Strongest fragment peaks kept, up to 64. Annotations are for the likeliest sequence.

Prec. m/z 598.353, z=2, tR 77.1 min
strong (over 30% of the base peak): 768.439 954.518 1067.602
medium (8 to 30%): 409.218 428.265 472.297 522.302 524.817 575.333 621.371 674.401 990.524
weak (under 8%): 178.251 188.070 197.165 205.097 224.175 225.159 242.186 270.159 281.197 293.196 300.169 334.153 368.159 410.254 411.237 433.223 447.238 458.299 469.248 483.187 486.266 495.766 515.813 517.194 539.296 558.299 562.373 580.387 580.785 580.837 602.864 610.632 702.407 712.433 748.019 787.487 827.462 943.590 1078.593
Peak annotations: 409.22 = y3+ +RSF, 522.30 = y4+ +I, 621.37 = y5+ +V, 768.44 = y6+ +F, 954.52 = y7+ +W, 1067.60 = y8+ +L, 242.19 = b2+ +KL, 428.27 = b3+ +W, 575.33 = b4+ +F, 674.40 = b5+ +V, 787.49 = b6+ +I, 943.59 = b7+ +R, 472.30 = b7++, 515.81 = b8++ +S, 469.25 = y7-NH3++, 224.18 = b2-H2O+, 225.16 = b2-NH3+, 410.25 = b3-H2O+, 411.24 = b3-NH3+, 300.17 = LW internal, 334.15 = WF internal, 433.22 = WFV internal, 447.24 = LWF internal
Proposed sequence: KLWFVIRSF - near certain
Mods: none
Intensity explained: 80%
Bonds covered: 8 of 8
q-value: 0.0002
Protein match: Histidine decarboxylase (HDC, P19113)
Residues: 361-369
Species: Homo sapiens
Measured neutral mass: 1194.691 Da
Probably mixed in: RVTEILDYW [z=2] - 205.10 = y1+, 368.16 = y2+, 483.19 = y3+, 486.27 = b4+, 712.43 = b6+, 827.46 = b7+, 990.52 = b8+

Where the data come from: Sampled organism(s): Homo sapiens. Sample conditions: material: CD34-enriched hematopoietic progenitor cells from mobilized blood; clinical group: benign (no hematological malignancy); extract: HLA class I peptides (W6/32 immunoaffinity); method: nano-LC-MS/MS, Orbitrap Fusion Lumos, CID, positive. Data were acquired on peptides that had not been treated with a protease. Precursors were fragmented using CID.